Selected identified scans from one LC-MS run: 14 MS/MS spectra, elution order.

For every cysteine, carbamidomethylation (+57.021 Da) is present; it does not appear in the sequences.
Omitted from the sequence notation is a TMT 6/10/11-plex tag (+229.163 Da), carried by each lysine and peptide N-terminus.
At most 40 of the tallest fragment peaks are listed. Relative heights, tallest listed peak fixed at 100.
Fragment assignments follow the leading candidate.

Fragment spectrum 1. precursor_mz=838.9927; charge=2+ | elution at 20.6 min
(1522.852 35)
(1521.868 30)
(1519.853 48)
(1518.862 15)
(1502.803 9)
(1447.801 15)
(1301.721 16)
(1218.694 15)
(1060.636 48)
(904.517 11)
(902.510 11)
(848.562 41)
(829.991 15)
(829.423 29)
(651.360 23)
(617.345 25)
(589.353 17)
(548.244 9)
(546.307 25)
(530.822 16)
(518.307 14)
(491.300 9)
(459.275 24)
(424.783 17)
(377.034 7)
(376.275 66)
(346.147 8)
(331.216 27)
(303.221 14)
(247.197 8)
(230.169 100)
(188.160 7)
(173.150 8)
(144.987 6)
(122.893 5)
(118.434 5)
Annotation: 376.275 = y1 +K, 491.300 = y2 +D, 848.562 = y3 +K, 1060.636 = y5 +PD, 530.822 = y5^2, 1218.694 = y7 +SA, 331.216 = b1 +T, 459.275 = b2 +Q, 546.307 = b3 +S, 617.345 = b4 +A, 829.423 = b6 +PD, 1301.721 = b8 +KD, 651.360 = b8^2, 303.221 = a1, 518.307 = a3, 589.353 = a4, 829.991 = p-H2O^2, 230.169 = tag ion
First choice: TQSAPDKDK
Certainty: 99%

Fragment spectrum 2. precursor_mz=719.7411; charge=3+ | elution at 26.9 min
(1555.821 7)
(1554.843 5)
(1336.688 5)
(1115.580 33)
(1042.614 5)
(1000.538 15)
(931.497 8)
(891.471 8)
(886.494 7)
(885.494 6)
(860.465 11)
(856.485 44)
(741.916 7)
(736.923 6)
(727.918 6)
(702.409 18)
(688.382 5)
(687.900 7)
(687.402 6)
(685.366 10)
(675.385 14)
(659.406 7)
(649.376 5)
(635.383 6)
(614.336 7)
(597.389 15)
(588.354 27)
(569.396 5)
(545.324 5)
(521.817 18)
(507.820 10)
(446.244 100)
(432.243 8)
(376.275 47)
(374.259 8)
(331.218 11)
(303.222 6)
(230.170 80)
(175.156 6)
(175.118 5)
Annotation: 376.275 = y1 +K, 588.354 = y3 +PD, 675.385 = y4 +S, 860.465 = y6 +GQ, 931.497 = y7 +A, 1115.580 = y9 +PS, 736.923 = y10^2 +K, 856.485 = y13^2 +PAA, 331.218 = b1 +T, 446.244 = b2 +D, 614.336 = b4 +PA, 685.366 = b5 +A, 1042.614 = b6 +K, 521.817 = b6^2, 649.376 = b9^2 +PSA, 741.916 = b11^2 +GQ, 891.471 = b14^2 +SPD, 727.918 = y10-H2O^2, 303.222 = a1, 597.389 = internal-PAAK, 230.170 = tag ion
First choice: TDPAAKPSAGQSPDK
Certainty: 99%

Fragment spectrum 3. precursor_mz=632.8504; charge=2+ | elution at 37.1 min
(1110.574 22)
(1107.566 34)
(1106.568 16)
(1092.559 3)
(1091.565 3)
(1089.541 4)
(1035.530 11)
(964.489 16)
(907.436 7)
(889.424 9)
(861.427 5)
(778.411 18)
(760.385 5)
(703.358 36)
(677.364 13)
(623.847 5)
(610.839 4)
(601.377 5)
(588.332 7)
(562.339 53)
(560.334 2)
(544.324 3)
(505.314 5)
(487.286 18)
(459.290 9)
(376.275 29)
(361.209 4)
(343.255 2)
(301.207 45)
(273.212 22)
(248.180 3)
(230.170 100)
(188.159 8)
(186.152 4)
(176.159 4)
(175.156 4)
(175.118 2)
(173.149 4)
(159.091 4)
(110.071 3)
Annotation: 376.275 = y1 +K, 505.314 = y2 +E, 562.339 = y3 +G, 677.364 = y4 +D, 778.411 = y5 +T, 964.489 = y6 +W, 301.207 = b1 +A, 487.286 = b2 +W, 588.332 = b3 +T, 703.358 = b4 +D, 760.385 = b5 +G, 889.424 = b6 +E, 544.324 = y3-H2O, 273.212 = a1, 459.290 = a2, 560.334 = a3, 861.427 = a6, 623.847 = p-H2O^2, 159.091 = imm(W), 230.170 = tag ion
First choice: AWTDGEK
Certainty: 99%

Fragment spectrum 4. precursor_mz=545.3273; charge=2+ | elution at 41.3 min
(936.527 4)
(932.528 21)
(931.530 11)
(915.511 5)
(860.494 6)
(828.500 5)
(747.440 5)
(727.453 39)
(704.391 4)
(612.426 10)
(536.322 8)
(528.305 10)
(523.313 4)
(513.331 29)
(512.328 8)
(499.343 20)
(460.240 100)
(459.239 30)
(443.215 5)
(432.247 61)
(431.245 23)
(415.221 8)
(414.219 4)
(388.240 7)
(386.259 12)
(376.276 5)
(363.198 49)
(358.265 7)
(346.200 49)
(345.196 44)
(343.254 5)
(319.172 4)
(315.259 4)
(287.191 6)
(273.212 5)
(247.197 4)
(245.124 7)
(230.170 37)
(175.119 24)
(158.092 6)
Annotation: 175.119 = y1 +R, 363.198 = y3 +TS, 704.391 = y6 +LLD, 287.191 = b1 +G, 386.259 = b2 +V, 499.343 = b3 +L, 612.426 = b4 +L, 727.453 = b5 +D, 828.500 = b6 +T, 158.092 = y1-NH3, 245.124 = y2-NH3, 358.265 = a2, 536.322 = p-H2O^2, 230.170 = tag ion
First choice: GVLLDTSR
Certainty: 99%

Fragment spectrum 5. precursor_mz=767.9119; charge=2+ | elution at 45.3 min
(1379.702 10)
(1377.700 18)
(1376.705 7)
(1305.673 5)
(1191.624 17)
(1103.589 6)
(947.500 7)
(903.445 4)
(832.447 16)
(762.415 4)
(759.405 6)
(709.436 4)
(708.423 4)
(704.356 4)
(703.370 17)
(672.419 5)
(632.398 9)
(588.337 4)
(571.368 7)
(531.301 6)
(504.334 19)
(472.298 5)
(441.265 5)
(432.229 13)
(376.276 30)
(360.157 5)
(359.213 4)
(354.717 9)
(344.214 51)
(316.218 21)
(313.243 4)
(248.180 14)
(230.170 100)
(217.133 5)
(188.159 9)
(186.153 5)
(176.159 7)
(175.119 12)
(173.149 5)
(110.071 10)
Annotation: 376.276 = y1 +K, 504.334 = y2 +Q, 632.398 = y3 +Q, 947.500 = y6 +DEA, 1191.624 = y8 +PF, 344.214 = b1 +N, 441.265 = b2 +P, 588.337 = b3 +F, 703.370 = b4 +D, 903.445 = b6 +EA, 316.218 = a1, 759.405 = p-NH3^2, 360.157 = internal-PFD, 230.170 = tag ion
First choice: NPFDEAQQK
Certainty: 90%

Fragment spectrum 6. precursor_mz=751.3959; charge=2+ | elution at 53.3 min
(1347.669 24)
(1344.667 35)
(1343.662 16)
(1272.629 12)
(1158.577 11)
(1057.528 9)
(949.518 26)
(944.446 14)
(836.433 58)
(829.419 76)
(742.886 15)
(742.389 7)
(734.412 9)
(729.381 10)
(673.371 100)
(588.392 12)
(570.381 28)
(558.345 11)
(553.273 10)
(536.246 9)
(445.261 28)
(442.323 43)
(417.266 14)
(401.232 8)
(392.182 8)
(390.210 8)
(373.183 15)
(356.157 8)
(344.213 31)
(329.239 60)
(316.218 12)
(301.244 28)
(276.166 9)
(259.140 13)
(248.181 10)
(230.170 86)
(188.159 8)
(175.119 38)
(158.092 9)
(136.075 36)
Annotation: 175.119 = y1 +R, 276.166 = y2 +T, 390.210 = y3 +N, 553.273 = y4 +Y, 829.419 = y6 +YI, 944.446 = y7 +D, 1057.528 = y8 +I, 1158.577 = y9 +T, 344.213 = b1 +N, 445.261 = b2 +T, 558.345 = b3 +I, 673.371 = b4 +D, 836.433 = b5 +Y, 949.518 = b6 +I, 158.092 = y1-NH3, 259.140 = y2-NH3, 373.183 = y3-NH3, 536.246 = y4-NH3, 316.218 = a1, 417.266 = a2, 742.389 = p-H2O^2, 742.886 = p-NH3^2, 392.182 = internal-IDY, 136.075 = imm(Y), 230.170 = tag ion
First choice: NTIDYIYNTR
Certainty: 99%

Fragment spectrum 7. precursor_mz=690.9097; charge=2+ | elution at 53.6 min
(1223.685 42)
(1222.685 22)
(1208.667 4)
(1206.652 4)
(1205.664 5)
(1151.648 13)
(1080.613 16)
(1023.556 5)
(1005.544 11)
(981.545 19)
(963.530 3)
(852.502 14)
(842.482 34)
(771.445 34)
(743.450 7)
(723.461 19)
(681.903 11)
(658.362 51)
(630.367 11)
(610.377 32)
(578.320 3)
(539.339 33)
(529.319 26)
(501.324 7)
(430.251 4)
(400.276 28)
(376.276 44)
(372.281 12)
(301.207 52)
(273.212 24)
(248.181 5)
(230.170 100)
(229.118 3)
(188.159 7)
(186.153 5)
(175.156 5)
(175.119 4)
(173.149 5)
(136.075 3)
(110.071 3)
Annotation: 376.276 = y1 +K, 539.339 = y2 +Y, 610.377 = y3 +A, 723.461 = y4 +L, 852.502 = y5 +E, 981.545 = y6 +E, 1080.613 = y7 +V, 301.207 = b1 +A, 400.276 = b2 +V, 529.319 = b3 +E, 658.362 = b4 +E, 771.445 = b5 +L, 842.482 = b6 +A, 1005.544 = b7 +Y, 963.530 = y6-H2O, 273.212 = a1, 372.281 = a2, 501.324 = a3, 630.367 = a4, 743.450 = a5, 681.903 = p-H2O^2, 229.118 = internal-VE, 136.075 = imm(Y), 230.170 = tag ion
First choice: AVEELAYK
Certainty: 99%

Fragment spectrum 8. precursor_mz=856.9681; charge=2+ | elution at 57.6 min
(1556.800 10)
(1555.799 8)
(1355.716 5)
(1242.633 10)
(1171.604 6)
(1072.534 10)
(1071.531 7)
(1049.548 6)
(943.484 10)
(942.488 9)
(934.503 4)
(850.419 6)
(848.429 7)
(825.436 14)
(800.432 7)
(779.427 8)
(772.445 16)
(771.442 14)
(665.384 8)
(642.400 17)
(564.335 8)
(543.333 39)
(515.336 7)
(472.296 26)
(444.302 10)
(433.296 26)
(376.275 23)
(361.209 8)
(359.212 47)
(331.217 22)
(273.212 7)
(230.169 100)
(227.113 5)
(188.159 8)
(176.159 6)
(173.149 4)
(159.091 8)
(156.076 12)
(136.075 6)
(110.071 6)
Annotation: 376.275 = y1 +K, 433.296 = y2 +G, 564.335 = y3 +M, 665.384 = y4 +T, 779.427 = y5 +N, 942.488 = y6 +Y, 1071.531 = y7 +E, 359.212 = b1 +E, 472.296 = b2 +I, 543.333 = b3 +A, 642.400 = b4 +V, 771.442 = b5 +E, 934.503 = b6 +Y, 331.217 = a1, 444.302 = a2, 515.336 = a3, 136.075 = imm(Y), 230.169 = tag ion, 943.484 = y6+i
First choice: EIAVEYNTMGK
Certainty: 99%

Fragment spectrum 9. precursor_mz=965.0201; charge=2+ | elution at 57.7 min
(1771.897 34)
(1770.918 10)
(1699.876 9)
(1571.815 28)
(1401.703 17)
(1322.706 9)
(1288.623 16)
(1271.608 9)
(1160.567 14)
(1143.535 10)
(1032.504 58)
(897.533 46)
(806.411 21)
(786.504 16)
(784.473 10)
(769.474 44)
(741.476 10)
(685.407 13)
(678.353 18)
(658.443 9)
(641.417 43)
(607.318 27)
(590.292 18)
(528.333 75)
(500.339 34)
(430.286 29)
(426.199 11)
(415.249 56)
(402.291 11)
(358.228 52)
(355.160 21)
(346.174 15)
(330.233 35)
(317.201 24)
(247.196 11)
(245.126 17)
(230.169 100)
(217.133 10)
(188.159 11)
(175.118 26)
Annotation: 175.118 = y1 +R, 607.318 = y5, 678.353 = y6 +A, 806.411 = y7 +Q, 1032.504 = y9 +PE, 1160.567 = y10 +Q, 1288.623 = y11 +Q, 1401.703 = y12 +L, 1571.815 = y14 +GL, 358.228 = b1 +Q, 415.249 = b2 +G, 528.333 = b3 +L, 641.417 = b4 +L, 769.474 = b5 +Q, 897.533 = b6 +Q, 245.126 = y2-NH3, 346.174 = y3-NH3, 590.292 = y5-NH3, 1143.535 = y10-NH3, 1271.608 = y11-NH3, 330.233 = a1, 500.339 = a3, 741.476 = a5, 355.160 = internal-QPE, 426.199 = internal-PEQA, 230.169 = tag ion
First choice: QGLLQQPEQAPFTSR
Certainty: 99%

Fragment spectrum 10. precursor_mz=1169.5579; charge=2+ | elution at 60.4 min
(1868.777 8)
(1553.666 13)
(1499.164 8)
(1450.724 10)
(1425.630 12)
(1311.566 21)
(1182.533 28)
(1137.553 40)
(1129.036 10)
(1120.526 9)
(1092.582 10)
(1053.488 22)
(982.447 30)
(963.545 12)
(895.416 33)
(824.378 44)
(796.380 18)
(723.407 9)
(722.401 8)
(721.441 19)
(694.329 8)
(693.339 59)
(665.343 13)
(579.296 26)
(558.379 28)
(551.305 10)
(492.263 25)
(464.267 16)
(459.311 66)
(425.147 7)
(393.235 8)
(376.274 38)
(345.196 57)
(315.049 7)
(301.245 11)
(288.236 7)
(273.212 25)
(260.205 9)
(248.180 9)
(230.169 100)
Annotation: 376.274 = y1 +K, 345.196 = b1 +D, 492.263 = b2 +F, 579.296 = b3 +S, 693.339 = b4 +N, 824.378 = b5 +M, 895.416 = b6 +A, 982.447 = b7 +S, 1053.488 = b8 +A, 1182.533 = b9 +E, 1311.566 = b10 +E, 1553.666 = b12 +NQ, 459.311 = y2-CH4SO, 558.379 = y3-CH4SO, 721.441 = y4-CH4SO, 963.545 = y6-CH4SO, 1092.582 = y7-CH4SO, 464.267 = a2, 551.305 = a3, 665.343 = a4, 796.380 = a5, 1137.553 = p-CH4SO^2, 230.169 = tag ion
First choice: DFSNMASAEENQYVM[+15.9949]K
Certainty: 99%

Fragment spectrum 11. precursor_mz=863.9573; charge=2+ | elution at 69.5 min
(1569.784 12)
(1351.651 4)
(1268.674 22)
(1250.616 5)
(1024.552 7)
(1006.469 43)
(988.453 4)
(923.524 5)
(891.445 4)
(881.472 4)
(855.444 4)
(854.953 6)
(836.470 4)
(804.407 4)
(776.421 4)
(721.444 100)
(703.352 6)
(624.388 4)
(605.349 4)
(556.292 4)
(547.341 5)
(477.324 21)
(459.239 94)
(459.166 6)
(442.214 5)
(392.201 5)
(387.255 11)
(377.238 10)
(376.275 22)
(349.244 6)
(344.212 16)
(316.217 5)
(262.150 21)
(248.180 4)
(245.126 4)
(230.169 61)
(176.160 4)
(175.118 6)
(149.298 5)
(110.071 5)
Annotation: 376.275 = y1 +K, 477.324 = y2 +T, 624.388 = y3 +F, 721.444 = y4 +P, 836.470 = y5 +D, 1024.552 = y7 +TS, 1268.674 = y9 +PF, 344.212 = b1 +N, 459.239 = b2 +D, 556.292 = b3 +P, 703.352 = b4 +F, 804.407 = b5 +T, 891.445 = b6 +S, 1006.469 = b7 +D, 1351.651 = b10 +PFT, 442.214 = b2-NH3, 988.453 = b7-H2O, 316.217 = a1, 854.953 = p-H2O^2, 855.444 = p-NH3^2, 245.126 = internal-PF, 230.169 = tag ion
First choice: NDPFTSDPFTK
Certainty: 99%

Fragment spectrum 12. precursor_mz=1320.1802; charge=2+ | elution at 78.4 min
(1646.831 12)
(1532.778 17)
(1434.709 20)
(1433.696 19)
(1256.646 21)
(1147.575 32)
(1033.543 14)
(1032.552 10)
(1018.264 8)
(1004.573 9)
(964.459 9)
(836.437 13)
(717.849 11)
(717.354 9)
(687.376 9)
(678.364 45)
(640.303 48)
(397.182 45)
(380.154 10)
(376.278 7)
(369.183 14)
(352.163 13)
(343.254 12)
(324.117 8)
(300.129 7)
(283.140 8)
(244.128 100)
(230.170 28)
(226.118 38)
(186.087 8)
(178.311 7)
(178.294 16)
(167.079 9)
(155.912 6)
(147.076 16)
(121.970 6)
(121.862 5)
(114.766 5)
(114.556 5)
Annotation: 147.076 = y1 +Q, 244.128 = y2 +P, 640.303 = y6, 343.254 = b1 +L, 678.364 = b4 +GYD, 836.437 = b6 +TG, 1032.552 = b8 +PV, 1147.575 = b9 +D, 1433.696 = b12 +TQG, 1532.778 = b13 +V, 226.118 = y2-H2O, 397.182 = y4-H2O, 186.087 = internal-QG, 283.140 = internal-PQG, 300.129 = internal-QGN, 230.170 = tag ion, 1434.709 = b12+i
First choice: LGYDTGPVDTQGVLGPSLPQGNPQ
Certainty: 90%

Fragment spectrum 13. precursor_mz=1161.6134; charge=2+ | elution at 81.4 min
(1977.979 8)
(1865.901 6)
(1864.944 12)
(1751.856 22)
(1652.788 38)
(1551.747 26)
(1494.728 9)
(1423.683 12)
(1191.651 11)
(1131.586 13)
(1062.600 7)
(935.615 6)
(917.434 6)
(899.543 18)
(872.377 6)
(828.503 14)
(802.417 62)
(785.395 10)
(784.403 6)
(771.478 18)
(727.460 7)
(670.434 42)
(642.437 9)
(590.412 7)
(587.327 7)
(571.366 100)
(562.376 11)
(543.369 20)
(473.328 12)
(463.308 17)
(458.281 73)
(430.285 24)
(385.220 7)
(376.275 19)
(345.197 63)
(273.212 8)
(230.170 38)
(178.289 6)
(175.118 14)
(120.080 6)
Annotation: 175.118 = y1 +R, 587.327 = y7, 802.417 = y9 +QS, 917.434 = y10 +D, 1131.586 = y12 +IT, 1423.683 = y14 +YE, 1494.728 = y15 +A, 1551.747 = y16 +G, 1652.788 = y17 +T, 1751.856 = y18 +V, 1864.944 = y19 +L, 345.197 = b1 +D, 458.281 = b2 +L, 571.366 = b3 +L, 670.434 = b4 +V, 771.478 = b5 +T, 828.503 = b6 +G, 899.543 = b7 +A, 1062.600 = b8 +Y, 1191.651 = b9 +E, 1977.979 = b18, 385.220 = y4-NH3, 784.403 = y9-H2O, 785.395 = y9-NH3, 430.285 = a2, 543.369 = a3, 642.437 = a4, 230.170 = tag ion
First choice: DLLVTGAYEITDQSGGAGGLR
Certainty: 99%

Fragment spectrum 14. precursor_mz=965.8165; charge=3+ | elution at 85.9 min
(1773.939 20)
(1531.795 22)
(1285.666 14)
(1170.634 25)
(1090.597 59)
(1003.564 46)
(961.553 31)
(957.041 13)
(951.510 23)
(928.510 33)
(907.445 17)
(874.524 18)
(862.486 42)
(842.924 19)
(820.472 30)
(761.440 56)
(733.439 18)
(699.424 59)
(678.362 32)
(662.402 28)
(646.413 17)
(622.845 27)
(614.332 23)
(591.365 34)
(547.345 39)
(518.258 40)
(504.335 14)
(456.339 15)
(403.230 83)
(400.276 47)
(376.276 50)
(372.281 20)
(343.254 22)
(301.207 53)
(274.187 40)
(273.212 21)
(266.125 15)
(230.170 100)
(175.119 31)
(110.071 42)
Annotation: 376.276 = y1 +K, 504.335 = y2 +Q, 591.365 = y3 +S, 662.402 = y4 +A, 733.439 = y5 +A, 820.472 = y6 +S, 951.510 = y7 +M, 343.254 = b1 +I, 456.339 = b2 +L, 699.424 = b4 +QD, 862.486 = b5 +Y, 961.553 = b6 +V, 1090.597 = b7 +E, 614.332 = b8^2 +H, 678.362 = b9^2 +Q, 842.924 = b12^2 +VDD, 907.445 = b13^2 +E, 266.125 = internal-HQ, 110.071 = imm(H), 230.170 = tag ion
First choice: ILQDYVEHQVDDEMMSAASQK
Certainty: 99%
Further peaks fit a co-eluting peptide: AVFVDLEPTVIDEVR [z=2] - 175.119 = y1, 274.187 = y2, 400.276 = b2, 403.230 = y3, 518.258 = y4, 547.345 = b3, 646.413 = b4, 761.440 = b5, 874.524 = b6, 928.510 = y8, 1003.564 = b7, 1170.634 = y10, 1285.666 = y11, 1531.795 = y13

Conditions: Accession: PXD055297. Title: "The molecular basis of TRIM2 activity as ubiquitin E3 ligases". Organisms in this study: Homo sapiens and Mus musculus. Sample details: method: TMT isobaric labelling, high pH reversed-phase fractionation, nanoLC-MS/MS DDA; fraction: fraction 11. The digestion used trypsin. How were the ions fragmented? By HCD.